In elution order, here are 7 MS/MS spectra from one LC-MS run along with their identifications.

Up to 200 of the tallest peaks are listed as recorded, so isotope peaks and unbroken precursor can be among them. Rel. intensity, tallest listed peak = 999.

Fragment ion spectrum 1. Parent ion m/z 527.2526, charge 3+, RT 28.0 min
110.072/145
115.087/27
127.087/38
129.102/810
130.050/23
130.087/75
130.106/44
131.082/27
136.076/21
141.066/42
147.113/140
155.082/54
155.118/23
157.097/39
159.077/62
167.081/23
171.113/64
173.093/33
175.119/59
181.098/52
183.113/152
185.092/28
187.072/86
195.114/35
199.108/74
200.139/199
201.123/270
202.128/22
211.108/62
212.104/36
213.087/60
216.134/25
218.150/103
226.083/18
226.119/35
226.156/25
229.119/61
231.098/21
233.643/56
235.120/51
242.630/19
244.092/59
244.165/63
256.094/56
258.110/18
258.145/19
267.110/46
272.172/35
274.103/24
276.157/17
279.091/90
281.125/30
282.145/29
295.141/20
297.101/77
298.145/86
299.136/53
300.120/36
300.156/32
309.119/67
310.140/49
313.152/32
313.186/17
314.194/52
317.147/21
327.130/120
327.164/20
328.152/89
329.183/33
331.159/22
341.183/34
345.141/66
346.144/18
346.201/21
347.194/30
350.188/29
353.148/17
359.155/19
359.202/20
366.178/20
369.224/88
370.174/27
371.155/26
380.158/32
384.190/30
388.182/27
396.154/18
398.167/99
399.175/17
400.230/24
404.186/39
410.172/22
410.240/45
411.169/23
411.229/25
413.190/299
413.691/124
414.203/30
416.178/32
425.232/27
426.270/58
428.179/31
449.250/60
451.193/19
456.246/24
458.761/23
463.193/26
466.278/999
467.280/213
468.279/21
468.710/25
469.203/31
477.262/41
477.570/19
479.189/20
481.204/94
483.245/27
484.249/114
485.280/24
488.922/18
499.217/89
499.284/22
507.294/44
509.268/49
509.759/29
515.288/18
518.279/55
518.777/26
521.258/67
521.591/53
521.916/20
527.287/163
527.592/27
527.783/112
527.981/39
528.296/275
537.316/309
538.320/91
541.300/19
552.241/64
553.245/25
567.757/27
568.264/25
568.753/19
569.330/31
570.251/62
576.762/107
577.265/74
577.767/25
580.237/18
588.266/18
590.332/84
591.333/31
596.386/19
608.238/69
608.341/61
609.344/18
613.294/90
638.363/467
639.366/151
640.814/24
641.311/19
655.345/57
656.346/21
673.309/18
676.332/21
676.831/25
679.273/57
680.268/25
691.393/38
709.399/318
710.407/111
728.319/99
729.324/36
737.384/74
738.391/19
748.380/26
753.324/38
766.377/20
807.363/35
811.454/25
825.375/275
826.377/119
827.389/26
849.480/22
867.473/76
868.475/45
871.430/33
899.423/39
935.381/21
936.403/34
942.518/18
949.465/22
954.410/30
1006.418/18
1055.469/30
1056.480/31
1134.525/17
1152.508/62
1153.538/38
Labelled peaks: 147.11 [y1]; 218.15 [y2]; 347.19 [y3]; 484.25 [y4]; 242.63 [y4++]; 613.29 [y5]; 728.32 [y6]; 825.38 [y7]; 413.19 [y7++]; 954.41 [y8]; 1055.47 [y9]; 1152.51 [y10]; 576.76 [y10++]; 640.81 [y11++]; 676.33 [y12++]; 229.12 [b2]; 300.16 [b3]; 129.10 [y1-H2O]; 130.09 [y1-NH3]; 200.14 [y2-H2O]; 329.18 [y3-H2O]; 298.15 [y5-H2O++]; 807.36 [y7-H2O]; 404.19 [y7-H2O++]; 936.40 [y8-H2O]; 468.71 [y8-H2O++]; 469.20 [y8-NH3++]; 567.76 [y10-H2O++]; 211.11 [b2-H2O]; 282.15 [b3-H2O]; 410.24 [b4-H2O]; 507.29 [b5-H2O]; 608.34 [b6-H2O]; 737.38 [b7-H2O]; 949.47 [b9-H2O]; 201.12 [a2]; 521.26 [precursor-H2O+++]; 310.14 [PTE-H2O internal]; 328.15 [PTE internal]; 396.15 [EHE internal]; 456.25 [KPTE internal]; 479.19 [PDEH internal]; 679.27 [PDEHEA internal]; 110.07 [H immonium]; 130.11 [y1-H2O iso1]; 202.13 [a2 iso1]; 413.69 [y7++ iso1]; 521.59 [precursor-H2O+++ iso1]; 577.27 [y10++ iso1]; 577.77 [y10++ iso2]; 609.34 [b6-H2O iso1]; 641.31 [y11++ iso1]; 676.83 [y12++ iso1]; 729.32 [y6 iso1]; 738.39 [b7-H2O iso1]; 826.38 [y7 iso1]; 1056.48 [y9 iso1]
Interpretation: EVAKPTEPDEHEAK, fairly high
Molecular formula: C67H106N18O26 | Protein match: Protein TANC1 (TANC1, Q9C0D5) | Protein positions: 111-124 | Stretches of unproven order: E1-V2

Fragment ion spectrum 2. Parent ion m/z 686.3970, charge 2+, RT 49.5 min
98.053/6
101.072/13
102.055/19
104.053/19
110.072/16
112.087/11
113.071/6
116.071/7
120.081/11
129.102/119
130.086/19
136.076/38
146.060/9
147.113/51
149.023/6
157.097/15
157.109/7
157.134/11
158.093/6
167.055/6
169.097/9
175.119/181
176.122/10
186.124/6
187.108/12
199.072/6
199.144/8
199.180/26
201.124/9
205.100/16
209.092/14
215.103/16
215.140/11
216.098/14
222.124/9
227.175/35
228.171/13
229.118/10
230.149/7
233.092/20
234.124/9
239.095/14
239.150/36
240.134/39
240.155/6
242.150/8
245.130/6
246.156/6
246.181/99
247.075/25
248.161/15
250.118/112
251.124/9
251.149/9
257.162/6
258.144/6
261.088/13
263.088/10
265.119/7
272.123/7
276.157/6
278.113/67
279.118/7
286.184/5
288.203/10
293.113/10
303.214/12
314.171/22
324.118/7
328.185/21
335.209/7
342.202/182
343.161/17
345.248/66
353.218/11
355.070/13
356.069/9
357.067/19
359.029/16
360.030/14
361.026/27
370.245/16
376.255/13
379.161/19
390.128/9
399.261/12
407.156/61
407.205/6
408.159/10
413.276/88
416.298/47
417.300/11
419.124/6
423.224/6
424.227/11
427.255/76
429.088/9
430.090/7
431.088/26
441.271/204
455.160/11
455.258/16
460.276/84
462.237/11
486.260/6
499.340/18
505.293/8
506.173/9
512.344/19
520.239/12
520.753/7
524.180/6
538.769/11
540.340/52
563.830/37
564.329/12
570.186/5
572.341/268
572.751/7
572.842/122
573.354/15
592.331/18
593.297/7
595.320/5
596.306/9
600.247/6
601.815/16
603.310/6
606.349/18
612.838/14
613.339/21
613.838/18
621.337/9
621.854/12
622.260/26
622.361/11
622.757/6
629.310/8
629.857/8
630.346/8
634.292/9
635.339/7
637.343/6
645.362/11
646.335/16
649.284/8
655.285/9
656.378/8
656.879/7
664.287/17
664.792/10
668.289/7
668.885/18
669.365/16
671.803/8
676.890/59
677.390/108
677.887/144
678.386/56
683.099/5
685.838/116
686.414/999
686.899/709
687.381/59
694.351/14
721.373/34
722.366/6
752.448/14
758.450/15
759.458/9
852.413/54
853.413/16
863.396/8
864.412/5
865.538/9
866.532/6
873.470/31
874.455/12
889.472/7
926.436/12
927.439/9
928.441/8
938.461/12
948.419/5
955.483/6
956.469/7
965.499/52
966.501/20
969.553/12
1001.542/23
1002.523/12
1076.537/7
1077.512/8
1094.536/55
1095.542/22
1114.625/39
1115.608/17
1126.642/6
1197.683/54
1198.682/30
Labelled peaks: 147.11 [y1]; 303.21 [y2]; 416.30 [y3]; 645.36 [y5]; 758.45 [y6]; 873.47 [y7]; 1001.54 [y8]; 1114.63 [y9]; 621.85 [y10++]; 257.16 [b2]; 370.25 [b3]; 613.34 [b5]; 955.48 [b8]; 612.84 [b10++]; 129.10 [y1-H2O]; 130.09 [y1-NH3]; 286.18 [y2-NH3]; 239.15 [b2-H2O]; 240.13 [b2-NH3]; 353.22 [b3-NH3]; 595.32 [b5-H2O]; 596.31 [b5-NH3]; 938.46 [b8-NH3]; 101.07 [a1]; 676.89 [precursor-H2O++]; 112.09 [R-NH3 immonium]; 240.16 [b2-H2O iso1]; 417.30 [y3 iso1]; 622.36 [y10++ iso1]; 677.39 [precursor-H2O++ iso1]; 677.89 [precursor-H2O++ iso2]; 678.39 [precursor-H2O++ iso3]; 759.46 [y6 iso1]
Interpretation: QKLQDLNDLRK at M+1, high
Molecular formula: C58H103N19O19 | Stretches of unproven order: N7-D8

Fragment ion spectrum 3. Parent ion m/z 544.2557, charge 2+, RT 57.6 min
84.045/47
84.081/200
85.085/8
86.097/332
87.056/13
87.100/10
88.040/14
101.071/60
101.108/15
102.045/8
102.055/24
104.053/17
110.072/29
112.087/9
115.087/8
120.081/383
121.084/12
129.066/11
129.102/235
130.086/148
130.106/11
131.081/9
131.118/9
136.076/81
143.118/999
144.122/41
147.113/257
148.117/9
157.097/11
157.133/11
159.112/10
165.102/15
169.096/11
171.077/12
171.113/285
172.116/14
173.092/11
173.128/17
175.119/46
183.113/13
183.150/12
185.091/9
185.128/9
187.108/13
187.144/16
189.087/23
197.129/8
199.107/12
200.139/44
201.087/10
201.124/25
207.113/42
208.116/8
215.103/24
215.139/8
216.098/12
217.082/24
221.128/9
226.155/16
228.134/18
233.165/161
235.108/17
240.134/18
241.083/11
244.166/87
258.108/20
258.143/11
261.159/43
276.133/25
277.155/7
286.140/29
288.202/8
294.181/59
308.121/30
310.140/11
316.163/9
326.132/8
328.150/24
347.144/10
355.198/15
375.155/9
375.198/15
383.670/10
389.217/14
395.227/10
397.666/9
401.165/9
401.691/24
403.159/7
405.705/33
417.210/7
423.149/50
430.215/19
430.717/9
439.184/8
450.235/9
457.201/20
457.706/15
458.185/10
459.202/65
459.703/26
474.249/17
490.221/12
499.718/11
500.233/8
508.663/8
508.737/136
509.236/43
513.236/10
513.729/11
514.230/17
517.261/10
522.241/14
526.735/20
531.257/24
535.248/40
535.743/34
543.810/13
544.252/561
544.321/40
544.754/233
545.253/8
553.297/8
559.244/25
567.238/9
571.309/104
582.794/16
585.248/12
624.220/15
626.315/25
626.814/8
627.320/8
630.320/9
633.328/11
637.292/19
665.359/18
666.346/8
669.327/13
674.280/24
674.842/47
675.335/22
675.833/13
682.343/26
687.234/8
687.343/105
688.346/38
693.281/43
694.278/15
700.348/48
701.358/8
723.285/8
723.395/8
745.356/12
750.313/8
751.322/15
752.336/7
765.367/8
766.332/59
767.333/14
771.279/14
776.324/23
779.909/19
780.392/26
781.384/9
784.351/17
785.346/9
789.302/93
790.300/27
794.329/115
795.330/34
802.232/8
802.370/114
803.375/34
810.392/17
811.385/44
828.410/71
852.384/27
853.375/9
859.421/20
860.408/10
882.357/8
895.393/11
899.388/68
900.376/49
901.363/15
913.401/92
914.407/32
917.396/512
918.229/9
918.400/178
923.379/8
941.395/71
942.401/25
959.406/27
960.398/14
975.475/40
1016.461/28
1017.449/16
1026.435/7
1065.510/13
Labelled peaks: 147.11 [y1]; 294.18 [y2]; 395.23 [y3]; 665.36 [y6]; 802.37 [y7]; 401.69 [y7++]; 917.40 [y8]; 459.20 [y8++]; 1016.46 [y9]; 508.74 [y9++]; 171.11 [b2]; 286.14 [b3]; 423.15 [b4]; 693.28 [b7]; 794.33 [b8]; 941.40 [b9]; 129.10 [y1-H2O]; 130.09 [y1-NH3]; 277.16 [y2-NH3]; 899.39 [y8-H2O]; 900.38 [y8-NH3]; 776.32 [b8-H2O]; 923.38 [b9-H2O]; 143.12 [a2]; 258.14 [a3]; 766.33 [a8]; 913.40 [a9]; 535.25 [precursor-H2O++]; 535.74 [precursor-NH3++]; 544.25 [precursor++]; 157.10 [GV internal]; 187.11 [VD-CO internal]; 215.10 [VD internal]; 216.10 [NT internal]; 84.08 [K-NH3 immonium]; 87.06 [N immonium]; 88.04 [D immonium]; 101.11 [K immonium]; 120.08 [F immonium]; 85.09 [K-NH3 immonium iso1]; 121.08 [F immonium iso1]; 130.11 [y1-H2O iso1]; 144.12 [a2 iso1]; 148.12 [y1 iso1]; 172.12 [b2 iso1]; 459.70 [y8++ iso1]; 509.24 [y9++ iso1]; 544.75 [precursor++ iso1]; 545.25 [precursor++ iso2]; 767.33 [a8 iso1]; 795.33 [b8 iso1]; 803.38 [y7 iso1]; 914.41 [a9 iso1]; 918.40 [y8 iso1]; 942.40 [b9 iso1]
Interpretation: AVDDGVNTFK plus a sodium ion in place of a proton (+21.982 Da), site not determined, fairly high

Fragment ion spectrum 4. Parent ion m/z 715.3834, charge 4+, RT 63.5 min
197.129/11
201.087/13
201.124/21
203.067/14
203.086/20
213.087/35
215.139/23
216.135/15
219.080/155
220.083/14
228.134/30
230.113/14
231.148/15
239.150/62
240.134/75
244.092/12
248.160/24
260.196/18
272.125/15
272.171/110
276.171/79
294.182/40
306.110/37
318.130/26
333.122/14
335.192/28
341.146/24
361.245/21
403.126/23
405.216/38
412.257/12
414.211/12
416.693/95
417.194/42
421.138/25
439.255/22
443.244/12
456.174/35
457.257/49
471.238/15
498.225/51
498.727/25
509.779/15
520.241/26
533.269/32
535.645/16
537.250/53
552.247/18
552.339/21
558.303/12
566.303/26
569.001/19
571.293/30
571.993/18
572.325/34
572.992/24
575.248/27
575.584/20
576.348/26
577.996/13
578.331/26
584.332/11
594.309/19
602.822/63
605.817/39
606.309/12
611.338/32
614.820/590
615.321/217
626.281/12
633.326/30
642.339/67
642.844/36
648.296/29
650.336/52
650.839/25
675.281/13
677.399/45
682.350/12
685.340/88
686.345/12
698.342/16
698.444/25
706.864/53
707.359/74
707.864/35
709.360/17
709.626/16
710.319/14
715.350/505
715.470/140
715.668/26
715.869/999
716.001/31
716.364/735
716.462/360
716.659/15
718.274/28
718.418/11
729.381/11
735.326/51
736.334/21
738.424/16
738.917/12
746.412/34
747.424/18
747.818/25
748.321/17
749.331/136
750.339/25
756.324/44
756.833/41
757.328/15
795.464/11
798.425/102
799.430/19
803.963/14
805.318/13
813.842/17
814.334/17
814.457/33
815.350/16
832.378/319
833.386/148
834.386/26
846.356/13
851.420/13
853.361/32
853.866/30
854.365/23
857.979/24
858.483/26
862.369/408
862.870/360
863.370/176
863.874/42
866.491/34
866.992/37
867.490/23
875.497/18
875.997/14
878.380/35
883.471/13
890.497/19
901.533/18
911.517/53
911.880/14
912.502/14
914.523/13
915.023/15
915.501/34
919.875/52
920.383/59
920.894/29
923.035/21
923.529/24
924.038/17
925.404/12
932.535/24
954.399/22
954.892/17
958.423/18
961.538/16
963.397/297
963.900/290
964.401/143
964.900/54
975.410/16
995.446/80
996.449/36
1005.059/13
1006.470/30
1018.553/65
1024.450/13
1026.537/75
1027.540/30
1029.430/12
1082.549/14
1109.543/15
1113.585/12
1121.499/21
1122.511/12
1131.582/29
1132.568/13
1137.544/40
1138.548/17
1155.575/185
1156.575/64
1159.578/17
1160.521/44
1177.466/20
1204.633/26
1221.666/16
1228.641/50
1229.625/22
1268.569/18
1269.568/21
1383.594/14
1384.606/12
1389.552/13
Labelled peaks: 272.17 [y2]; 533.27 [y5]; 648.30 [y6]; 735.33 [y7]; 832.38 [y8]; 416.69 [y8++]; 995.45 [y9]; 498.23 [y9++]; 875.50 [b17++]; 815.35 [y8-NH3]; 239.15 [b2-H2O]; 240.13 [b2-NH3]; 901.53 [b9-H2O]; 866.49 [b17-H2O++]; 923.04 [b18-H2O++]; 1005.06 [b19-NH3++]; 417.19 [y8++ iso1]; 498.73 [y9++ iso1]; 736.33 [y7 iso1]; 833.39 [y8 iso1]; 834.39 [y8 iso2]; 866.99 [b17-H2O++ iso1]; 867.49 [b17-H2O++ iso2]; 876.00 [b17++ iso1]; 923.53 [b18-H2O++ iso1]; 924.04 [b18-H2O++ iso2]; 996.45 [y9 iso1]
Interpretation: QKPVSKPGPNKVTSSITIYPSDSSSPR at M+1, fairly high
Molecular formula: C124H205N35O42 | Protein match: Leucine zipper protein 1 (LUZP1, Q86V48) | Protein positions: 781-807 | Stretches of unproven order: Q1-T17, P26-R27

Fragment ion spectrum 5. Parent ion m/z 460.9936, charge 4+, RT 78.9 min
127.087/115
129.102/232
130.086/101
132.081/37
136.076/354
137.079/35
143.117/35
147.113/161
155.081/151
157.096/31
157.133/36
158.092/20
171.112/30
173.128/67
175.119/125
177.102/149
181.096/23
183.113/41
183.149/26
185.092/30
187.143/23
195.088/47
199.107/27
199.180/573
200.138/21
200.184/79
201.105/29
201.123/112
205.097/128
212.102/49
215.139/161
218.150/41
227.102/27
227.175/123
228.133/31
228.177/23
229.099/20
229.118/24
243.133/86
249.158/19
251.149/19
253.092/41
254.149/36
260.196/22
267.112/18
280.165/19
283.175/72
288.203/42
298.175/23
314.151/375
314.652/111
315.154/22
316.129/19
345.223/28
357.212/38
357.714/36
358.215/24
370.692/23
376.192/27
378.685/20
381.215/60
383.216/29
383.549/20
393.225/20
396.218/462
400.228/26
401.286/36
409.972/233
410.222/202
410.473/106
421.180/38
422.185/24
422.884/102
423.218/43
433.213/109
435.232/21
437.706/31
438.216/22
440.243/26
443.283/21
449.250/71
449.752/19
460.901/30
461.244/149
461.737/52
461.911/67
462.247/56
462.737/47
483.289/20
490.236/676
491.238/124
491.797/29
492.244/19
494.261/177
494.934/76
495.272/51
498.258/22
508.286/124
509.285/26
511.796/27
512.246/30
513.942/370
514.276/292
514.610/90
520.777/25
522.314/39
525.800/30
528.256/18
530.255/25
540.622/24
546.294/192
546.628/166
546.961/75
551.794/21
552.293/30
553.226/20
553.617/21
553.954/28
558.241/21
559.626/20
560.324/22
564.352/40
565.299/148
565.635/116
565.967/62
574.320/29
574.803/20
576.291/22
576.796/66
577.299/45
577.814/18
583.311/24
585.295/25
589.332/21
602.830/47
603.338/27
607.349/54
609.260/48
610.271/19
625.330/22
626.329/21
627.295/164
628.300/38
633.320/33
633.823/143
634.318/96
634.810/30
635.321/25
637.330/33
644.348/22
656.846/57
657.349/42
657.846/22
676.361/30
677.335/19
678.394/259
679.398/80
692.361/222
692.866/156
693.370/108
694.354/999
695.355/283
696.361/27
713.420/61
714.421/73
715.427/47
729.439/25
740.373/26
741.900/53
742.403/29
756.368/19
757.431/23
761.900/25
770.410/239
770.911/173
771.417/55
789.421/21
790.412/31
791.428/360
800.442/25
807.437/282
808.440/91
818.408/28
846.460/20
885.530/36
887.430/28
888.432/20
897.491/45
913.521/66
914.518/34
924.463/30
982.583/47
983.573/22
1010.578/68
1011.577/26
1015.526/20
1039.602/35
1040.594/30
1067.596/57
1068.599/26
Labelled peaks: 175.12 [y1]; 376.19 [y4]; 433.21 [y5]; 490.24 [y6]; 627.30 [y7]; 314.15 [y7++]; 740.37 [y8]; 370.69 [y8++]; 924.46 [y10]; 498.26 [y11++]; 583.31 [y12++]; 656.85 [y13++]; 692.36 [y14++]; 741.90 [y15++]; 494.93 [y15+++]; 770.41 [y16++]; 513.94 [y16+++]; 546.29 [y17+++]; 409.97 [y17++++]; 565.30 [y18+++]; 205.10 [b2]; 846.46 [b8]; 676.36 [b13++]; 158.09 [y1-NH3]; 574.80 [y12-NH3++]; 761.90 [y16-NH3++]; 177.10 [a2]; 212.10 [GPG internal]; 228.13 [GVA internal]; 254.15 [PGV internal]; 280.17 [PSI-H2O internal]; 298.18 [PSI internal]; 435.23 [PSIH internal]; 314.65 [y7++ iso1]; 315.15 [y7++ iso2]; 410.22 [y17++++ iso1]; 410.47 [y17++++ iso2]; 491.24 [y6 iso1]; 492.24 [y6 iso2]; 495.27 [y15+++ iso1]; 514.28 [y16+++ iso1]; 514.61 [y16+++ iso2]; 546.63 [y17+++ iso1]; 546.96 [y17+++ iso2]; 565.64 [y18+++ iso1]; 565.97 [y18+++ iso2]; 628.30 [y7 iso1]; 657.35 [y13++ iso1]; 657.85 [y13++ iso2]; 692.87 [y14++ iso1]; 693.37 [y14++ iso2]; 742.40 [y15++ iso1]; 770.91 [y16++ iso1]; 771.42 [y16++ iso2]
Interpretation: FGPGVAFR[Methyl]APSIHGGSGGR, fairly high
Molecular formula: C82H125N27O22 | Protein match: Keratin, type I cytoskeletal 19 (KRT19, P08727) | Protein positions: 25-43 | Stretches of unproven order: P10-S11, S16-G18

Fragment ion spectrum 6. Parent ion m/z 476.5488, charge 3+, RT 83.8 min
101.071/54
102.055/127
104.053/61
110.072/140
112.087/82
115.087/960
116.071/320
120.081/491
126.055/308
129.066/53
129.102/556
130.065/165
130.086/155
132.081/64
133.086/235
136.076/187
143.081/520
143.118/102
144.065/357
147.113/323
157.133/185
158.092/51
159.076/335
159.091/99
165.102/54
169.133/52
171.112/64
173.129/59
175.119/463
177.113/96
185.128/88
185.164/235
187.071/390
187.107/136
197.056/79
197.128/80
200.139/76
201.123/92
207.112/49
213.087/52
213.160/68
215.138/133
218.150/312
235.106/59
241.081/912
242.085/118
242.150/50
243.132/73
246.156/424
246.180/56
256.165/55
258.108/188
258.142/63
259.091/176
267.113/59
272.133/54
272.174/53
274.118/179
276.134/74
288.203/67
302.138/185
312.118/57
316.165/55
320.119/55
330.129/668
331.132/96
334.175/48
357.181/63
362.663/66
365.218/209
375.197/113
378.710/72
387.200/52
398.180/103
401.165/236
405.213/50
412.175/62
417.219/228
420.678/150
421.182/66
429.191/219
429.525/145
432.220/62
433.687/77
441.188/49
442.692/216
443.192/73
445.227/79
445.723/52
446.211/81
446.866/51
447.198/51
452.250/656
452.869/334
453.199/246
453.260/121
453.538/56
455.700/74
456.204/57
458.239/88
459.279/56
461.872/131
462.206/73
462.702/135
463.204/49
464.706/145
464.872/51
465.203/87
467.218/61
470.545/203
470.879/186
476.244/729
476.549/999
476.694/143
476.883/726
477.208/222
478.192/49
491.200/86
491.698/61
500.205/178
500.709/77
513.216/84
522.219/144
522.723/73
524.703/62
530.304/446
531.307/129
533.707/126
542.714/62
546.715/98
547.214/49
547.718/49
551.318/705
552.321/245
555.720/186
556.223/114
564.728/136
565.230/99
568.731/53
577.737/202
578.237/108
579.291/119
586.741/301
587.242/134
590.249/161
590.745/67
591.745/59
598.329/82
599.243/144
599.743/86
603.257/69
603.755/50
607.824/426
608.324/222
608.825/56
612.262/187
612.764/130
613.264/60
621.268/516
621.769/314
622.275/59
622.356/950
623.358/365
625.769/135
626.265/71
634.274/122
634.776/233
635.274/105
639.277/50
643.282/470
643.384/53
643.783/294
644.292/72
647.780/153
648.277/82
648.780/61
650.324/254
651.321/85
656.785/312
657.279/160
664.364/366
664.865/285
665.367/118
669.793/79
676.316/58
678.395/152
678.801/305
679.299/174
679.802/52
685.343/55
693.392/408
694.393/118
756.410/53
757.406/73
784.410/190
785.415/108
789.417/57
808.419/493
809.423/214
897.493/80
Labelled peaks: 175.12 [y1]; 246.16 [y2]; 375.20 [y3]; 789.42 [y7]; 522.22 [y9++]; 586.74 [y10++]; 643.28 [y11++]; 429.19 [y11+++]; 678.80 [y12++]; 452.87 [y12+++]; 143.08 [b2]; 256.17 [b3]; 158.09 [y1-NH3]; 458.24 [y4-H2O]; 513.22 [y9-H2O++]; 577.74 [y10-H2O++]; 634.27 [y11-H2O++]; 669.79 [y12-H2O++]; 115.09 [a2]; 470.55 [precursor-H2O+++]; 476.55 [precursor+++]; 102.06 [E immonium]; 112.09 [R-NH3 immonium]; 429.53 [y11+++ iso1]; 453.20 [y12+++ iso1]; 453.54 [y12+++ iso2]; 470.88 [precursor-H2O+++ iso1]; 476.88 [precursor+++ iso1]; 522.72 [y9++ iso1]; 578.24 [y10-H2O++ iso1]; 587.24 [y10++ iso1]; 643.78 [y11++ iso1]; 679.30 [y12++ iso1]; 679.80 [y12++ iso2]
Interpretation: AALEDTLAETEAR plus a calcium ion in place of two protons (+37.947 Da), site not determined, fairly high
Protein match: Keratin, type I cytoskeletal 19 (KRT19, P08727) | Protein positions: 318-330

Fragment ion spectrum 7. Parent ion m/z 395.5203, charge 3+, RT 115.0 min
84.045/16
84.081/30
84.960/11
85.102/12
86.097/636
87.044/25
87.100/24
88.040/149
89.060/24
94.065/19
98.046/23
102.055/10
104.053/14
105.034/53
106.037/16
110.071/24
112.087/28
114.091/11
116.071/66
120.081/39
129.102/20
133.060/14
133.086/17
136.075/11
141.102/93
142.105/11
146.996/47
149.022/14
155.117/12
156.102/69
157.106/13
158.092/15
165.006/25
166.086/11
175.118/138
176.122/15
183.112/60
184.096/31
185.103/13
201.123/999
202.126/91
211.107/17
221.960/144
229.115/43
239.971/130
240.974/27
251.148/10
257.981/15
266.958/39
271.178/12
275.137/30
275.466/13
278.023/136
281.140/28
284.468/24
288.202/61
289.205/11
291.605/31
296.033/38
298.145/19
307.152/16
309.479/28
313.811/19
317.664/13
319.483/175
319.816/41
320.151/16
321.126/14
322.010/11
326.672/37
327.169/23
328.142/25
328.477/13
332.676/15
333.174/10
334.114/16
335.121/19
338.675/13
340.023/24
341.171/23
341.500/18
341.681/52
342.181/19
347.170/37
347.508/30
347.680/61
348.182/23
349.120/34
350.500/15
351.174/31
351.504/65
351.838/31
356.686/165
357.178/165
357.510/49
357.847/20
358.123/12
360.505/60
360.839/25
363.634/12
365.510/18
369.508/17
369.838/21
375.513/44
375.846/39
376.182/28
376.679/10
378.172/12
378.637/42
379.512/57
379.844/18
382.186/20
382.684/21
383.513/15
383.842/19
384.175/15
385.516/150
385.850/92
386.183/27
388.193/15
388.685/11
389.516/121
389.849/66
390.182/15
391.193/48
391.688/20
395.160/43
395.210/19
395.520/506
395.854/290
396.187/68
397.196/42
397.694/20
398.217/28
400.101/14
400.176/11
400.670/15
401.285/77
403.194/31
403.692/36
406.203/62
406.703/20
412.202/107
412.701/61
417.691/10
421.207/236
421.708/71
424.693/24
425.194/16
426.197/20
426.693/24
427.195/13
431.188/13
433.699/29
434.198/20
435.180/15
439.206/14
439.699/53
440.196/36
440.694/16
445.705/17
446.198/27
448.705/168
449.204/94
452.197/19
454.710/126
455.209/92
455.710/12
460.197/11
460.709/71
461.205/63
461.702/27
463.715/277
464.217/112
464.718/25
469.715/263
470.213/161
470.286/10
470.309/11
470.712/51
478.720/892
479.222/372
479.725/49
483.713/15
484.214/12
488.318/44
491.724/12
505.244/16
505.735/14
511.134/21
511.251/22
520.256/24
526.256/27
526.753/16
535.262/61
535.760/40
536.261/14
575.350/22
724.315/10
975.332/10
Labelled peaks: 175.12 [y1]; 288.20 [y2]; 401.29 [y3]; 488.32 [y4]; 575.35 [y5]; 421.21 [y7++]; 281.14 [y7+++]; 478.72 [y8++]; 319.48 [y8+++]; 535.26 [y9++]; 357.18 [y9+++]; 229.12 [b2]; 511.13 [b4]; 157.11 [y1-H2O]; 158.09 [y1-NH3]; 271.18 [y2-NH3]; 470.31 [y4-H2O]; 412.20 [y7-H2O++]; 469.72 [y8-H2O++]; 526.26 [y9-H2O++]; 211.11 [b2-H2O]; 88.04 [a1]; 201.12 [a2]; 389.52 [precursor-H2O+++]; 395.52 [precursor+++]; 86.10 [L/I immonium]; 112.09 [R-NH3 immonium]; 87.10 [L/I immonium iso1]; 176.12 [y1 iso1]; 202.13 [a2 iso1]; 289.21 [y2 iso1]; 319.82 [y8+++ iso1]; 320.15 [y8+++ iso2]; 357.51 [y9+++ iso1]; 357.85 [y9+++ iso2]; 389.85 [precursor-H2O+++ iso1]; 390.18 [precursor-H2O+++ iso2]; 395.85 [precursor+++ iso1]; 396.19 [precursor+++ iso2]; 412.70 [y7-H2O++ iso1]; 421.71 [y7++ iso1]; 470.21 [y8-H2O++ iso1]; 470.71 [y8-H2O++ iso2]; 479.22 [y8++ iso1]; 479.73 [y8++ iso2]; 526.75 [y9-H2O++ iso1]; 535.76 [y9++ iso1]; 536.26 [y9++ iso2]
Interpretation: DIDEVSSLLR and a calcium ion in place of two protons (+37.947 Da), position not fixed by the fragments, fairly high
Protein match: T-complex protein 1 subunit theta (CCT8, P50990) | Protein positions: 156-165

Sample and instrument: Species listed for the study: Homo sapiens and Mus musculus. Proteolysis was carried out with trypsin. Spectrometer: Q Exactive.